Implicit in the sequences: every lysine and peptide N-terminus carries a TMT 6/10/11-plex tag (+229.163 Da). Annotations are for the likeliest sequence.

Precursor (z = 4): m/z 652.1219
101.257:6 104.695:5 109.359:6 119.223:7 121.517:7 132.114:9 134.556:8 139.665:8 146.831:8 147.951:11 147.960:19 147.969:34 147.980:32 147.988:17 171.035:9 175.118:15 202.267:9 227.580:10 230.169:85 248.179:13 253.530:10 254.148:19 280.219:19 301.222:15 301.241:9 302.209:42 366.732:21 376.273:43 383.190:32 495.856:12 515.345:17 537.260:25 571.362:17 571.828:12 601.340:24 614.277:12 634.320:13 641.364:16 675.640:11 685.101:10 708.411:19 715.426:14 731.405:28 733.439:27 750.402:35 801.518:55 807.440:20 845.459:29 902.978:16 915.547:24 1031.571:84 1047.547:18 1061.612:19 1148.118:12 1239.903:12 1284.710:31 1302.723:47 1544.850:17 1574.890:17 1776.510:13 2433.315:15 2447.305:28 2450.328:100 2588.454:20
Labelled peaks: tag ion (230.169), y3++ (302.209), y4++ (366.732), y1+ (376.273), y2-NH3+ (515.345), b7++ (601.340), b9++ (708.411), y4-NH3+ (715.426), y11++ (731.405), b3+ (801.518), b11-H2O++ (807.440), y13++ (845.459), y14++ (902.978), b5+ (1031.571), y7+ (1061.612), b8-H2O+ (1284.710), b8+ (1302.723), b10+ (1544.850), y12+ (1574.890)
First choice: KVDDDLGTIESLEEARK
Probability: 99%
Chemical formula: C104[13C]12H196N25[15N]3O38; Calculated mass: 2604.4579 Da; Precursor mass error: +0.2 ppm; Matched intensity: 45%; Source protein: Myosin-10 (MYH10, A0A8C0LXI3); Observed mass: 2604.458 Da

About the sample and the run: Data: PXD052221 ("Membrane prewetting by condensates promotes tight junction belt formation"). The biological material was derived from Canis lupus familiaris. Experimental condition: strain: MDCK-II. Cleavage enzyme: trypsin. Instrument: Orbitrap Fusion Lumos.